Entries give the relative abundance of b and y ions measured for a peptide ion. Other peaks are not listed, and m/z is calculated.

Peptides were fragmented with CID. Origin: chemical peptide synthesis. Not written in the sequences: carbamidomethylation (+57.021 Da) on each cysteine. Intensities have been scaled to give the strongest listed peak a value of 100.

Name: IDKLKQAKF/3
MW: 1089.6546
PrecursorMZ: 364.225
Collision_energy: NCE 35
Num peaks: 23
166.09 4 y(1)
179.11 1 b(3)(2+)
183.11 3 y(3)(2+)
229.12 6 b(2)
247.14 2 y(4)(2+)
294.18 1 y(2)
299.70 3 b(5)(2+)
311.19 1 y(5)(2+)
357.21 1 b(3)
363.73 1 b(6)(2+)
365.22 1 y(3)
367.73 1 y(6)(2+)
399.25 1 b(7)(2+)
431.78 39 y(7)(2+)
463.30 8 b(8)(2+)
470.30 2 b(4)
489.29 100 y(8)(2+)
493.28 3 y(4)
598.39 2 b(5)
621.37 1 y(5)
726.45 1 b(6)
734.46 2 y(6)
797.49 1 b(7)

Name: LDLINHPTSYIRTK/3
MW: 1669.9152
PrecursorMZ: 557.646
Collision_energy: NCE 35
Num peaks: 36
202.63 1 y(3)(2+)
229.12 9 b(2)
248.16 1 y(2)
259.18 1 y(4)(2+)
340.71 1 y(5)(2+)
342.20 7 b(3)
384.22 1 y(6)(2+)
402.22 1 b(7)(2+)
404.26 1 y(3)
434.75 1 y(7)(2+)
452.75 1 b(8)(2+)
455.29 3 b(4)
483.27 7 y(8)(2+)
496.26 1 b(9)(2+)
517.35 2 y(4)
551.80 6 y(9)(2+)
569.33 1 b(5)
577.80 1 b(10)(2+)
608.83 28 y(10)(2+)
634.34 1 b(11)(2+)
665.37 41 y(11)(2+)
680.41 1 y(5)
706.39 2 b(6)
721.91 100 y(12)(2+)
762.91 1 b(13)(2+)
767.44 1 y(6)
779.42 37 y(13)(2+)
803.44 1 b(7)
868.49 1 y(7)
904.49 1 b(8)
965.54 4 y(8)
991.52 1 b(9)
1102.60 1 y(9)
1154.58 1 b(10)
1216.64 1 y(10)
1267.67 1 b(11)

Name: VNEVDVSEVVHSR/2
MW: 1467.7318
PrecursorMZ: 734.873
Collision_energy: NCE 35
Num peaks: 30
214.12 2 b(2)
262.15 13 y(2)
343.16 14 b(3)
399.21 23 y(3)
407.21 2 y(7)(2+)
442.23 9 b(4)
456.75 3 y(8)(2+)
498.28 26 y(4)
514.26 4 y(9)(2+)
557.26 15 b(5)
563.80 11 y(10)(2+)
597.35 24 y(5)
604.30 7 b(11)(2+)
628.32 24 y(11)(2+)
647.82 26 b(12)(2+)
656.33 23 b(6)
685.34 18 y(12)(2+)
726.39 100 y(6)
743.36 2 b(7)
813.42 54 y(7)
872.40 7 b(8)
912.49 26 y(8)
971.47 9 b(9)
1027.52 53 y(9)
1070.54 7 b(10)
1126.59 19 y(10)
1207.60 17 b(11)
1255.63 6 y(11)
1294.63 12 b(12)
1369.67 1 y(12)

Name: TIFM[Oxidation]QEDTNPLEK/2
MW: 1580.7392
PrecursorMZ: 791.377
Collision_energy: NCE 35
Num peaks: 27
276.16 2 y(2)
351.20 1 y(6)(2+)
362.21 2 b(3)
389.24 1 y(3)
408.71 1 y(7)(2+)
473.23 1 y(8)(2+)
486.29 26 y(4)
509.24 4 b(4)
537.26 1 y(9)(2+)
600.34 11 y(5)
610.78 7 y(10)(2+)
637.30 5 b(5)
684.31 100 y(11)(2+)
701.38 11 y(6)
740.85 3 y(12)(2+)
766.34 7 b(6)
816.41 16 y(7)
881.37 6 b(7)
945.45 16 y(8)
982.42 4 b(8)
1073.51 19 y(9)
1096.46 14 b(9)
1193.51 1 b(10)
1220.55 11 y(10)
1306.60 4 b(11)
1367.61 10 y(11)
1435.64 6 b(12)

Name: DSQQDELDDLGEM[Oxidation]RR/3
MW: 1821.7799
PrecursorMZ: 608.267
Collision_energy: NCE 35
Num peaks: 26
175.12 1 y(1)
203.07 2 b(2)
331.12 3 b(3)
331.22 3 y(2)
332.66 1 y(5)(2+)
389.21 5 y(6)(2+)
446.72 4 y(7)(2+)
459.18 4 b(4)
478.26 1 y(3)
504.23 12 y(8)(2+)
560.77 19 y(9)(2+)
574.21 5 b(5)
607.30 1 y(4)
625.30 22 y(10)(2+)
682.81 81 y(11)(2+)
746.84 100 y(12)(2+)
777.40 2 y(6)
810.87 27 y(13)(2+)
816.34 2 b(7)
824.84 2 b(14)(2+)
854.38 1 y(14)(2+)
892.43 1 y(7)
931.36 1 b(8)
1046.39 1 b(9)
1159.47 1 b(10)
1216.50 1 b(11)

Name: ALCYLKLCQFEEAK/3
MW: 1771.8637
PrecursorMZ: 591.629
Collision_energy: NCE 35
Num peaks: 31
174.10 1 y(3)(2+)
185.13 3 b(2)
218.15 1 y(2)
345.16 6 b(3)
347.19 1 y(3)
375.20 1 b(6)(2+)
376.18 1 y(6)(2+)
456.20 1 y(7)(2+)
476.24 1 y(4)
508.22 1 b(4)
511.76 1 b(8)(2+)
512.74 1 y(8)(2+)
575.79 2 b(9)(2+)
576.79 7 y(9)(2+)
621.31 2 b(5)
623.30 1 y(5)
633.33 10 y(10)(2+)
649.33 1 b(10)(2+)
713.85 1 b(11)(2+)
714.86 39 y(11)(2+)
749.40 1 b(6)
751.36 2 y(6)
778.37 2 b(12)(2+)
794.88 100 y(12)(2+)
851.42 1 y(13)(2+)
862.49 1 b(7)
911.39 1 y(7)
1022.52 1 b(8)
1024.48 1 y(8)
1150.57 1 b(9)
1152.57 1 y(9)

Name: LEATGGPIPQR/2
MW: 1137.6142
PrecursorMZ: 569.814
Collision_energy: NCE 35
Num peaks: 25
175.12 2 y(1)
243.13 16 b(2)
303.18 1 y(2)
305.69 1 y(5)(2+)
314.17 8 b(3)
334.20 1 y(6)(2+)
362.71 1 y(7)(2+)
400.23 100 y(3)
413.23 1 y(8)(2+)
415.22 8 b(4)
448.75 15 y(9)(2+)
472.24 6 b(5)
513.27 6 y(10)(2+)
513.31 6 y(4)
529.26 9 b(6)
610.37 25 y(5)
626.31 1 b(7)
667.39 20 y(6)
724.41 32 y(7)
739.40 48 b(8)
825.46 18 y(8)
836.45 1 b(9)
896.49 33 y(9)
964.51 5 b(10)
1025.54 1 y(10)